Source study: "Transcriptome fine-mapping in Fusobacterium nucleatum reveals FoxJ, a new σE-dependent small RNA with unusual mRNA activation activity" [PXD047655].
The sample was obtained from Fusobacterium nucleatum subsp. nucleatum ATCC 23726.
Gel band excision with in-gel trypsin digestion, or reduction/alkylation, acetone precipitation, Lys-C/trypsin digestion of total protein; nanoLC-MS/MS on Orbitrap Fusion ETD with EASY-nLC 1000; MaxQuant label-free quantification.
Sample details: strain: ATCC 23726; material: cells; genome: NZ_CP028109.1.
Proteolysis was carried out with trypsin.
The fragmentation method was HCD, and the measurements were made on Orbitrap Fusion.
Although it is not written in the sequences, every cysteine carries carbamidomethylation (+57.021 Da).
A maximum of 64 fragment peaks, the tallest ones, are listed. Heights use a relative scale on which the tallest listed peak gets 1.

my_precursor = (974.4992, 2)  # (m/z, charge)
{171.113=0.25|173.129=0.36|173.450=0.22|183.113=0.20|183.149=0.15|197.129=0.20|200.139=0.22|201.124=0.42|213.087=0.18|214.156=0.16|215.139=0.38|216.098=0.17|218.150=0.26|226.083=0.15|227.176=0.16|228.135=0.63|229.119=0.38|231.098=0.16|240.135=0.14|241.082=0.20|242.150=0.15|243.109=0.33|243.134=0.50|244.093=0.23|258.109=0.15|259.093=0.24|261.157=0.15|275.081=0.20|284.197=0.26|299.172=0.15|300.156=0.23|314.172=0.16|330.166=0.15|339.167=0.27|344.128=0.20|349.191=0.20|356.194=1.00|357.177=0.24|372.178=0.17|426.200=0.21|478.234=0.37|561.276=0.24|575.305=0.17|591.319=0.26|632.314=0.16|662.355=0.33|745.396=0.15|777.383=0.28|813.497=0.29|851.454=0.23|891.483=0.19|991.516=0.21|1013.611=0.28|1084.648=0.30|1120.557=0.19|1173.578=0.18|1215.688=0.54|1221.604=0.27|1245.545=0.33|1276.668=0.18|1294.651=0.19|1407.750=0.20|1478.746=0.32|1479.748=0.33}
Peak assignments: 261.157: y(2)+ +NK, 561.276: y(4)+ +NW, 632.314: y(5)+ +A, 745.396: y(6)+ +I, 1276.668: y(11)+, 201.124: b(2)+ +TV, 330.166: b(3)+ +E, 183.113: b(2)-H2O+, 173.129: a(2)+
Best hit: TVEENVAFALEIANWNK
Estimated probability: 0.90
Modified residues: none
Calculated mass: 1946.9738 Da
Intensity explained: 12%
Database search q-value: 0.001
Protein's organism: Fusobacterium nucleatum
Measured neutral mass: 1946.984 Da
Apparently also in the isolation window: LNQIGSLTETLDAIEMAK (2+, m/z 974.01): 218.150: y(2)+, 228.135: b(2)+, 349.191: y(3)+, 356.194: b(3)+, 478.234: y(4)+, 591.319: y(5)+, 662.355: y(6)+, 777.383: y(7)+, 991.516: y(9)+, 1120.557: y(10)+, 1221.604: y(11)+, 1478.746: y(14)+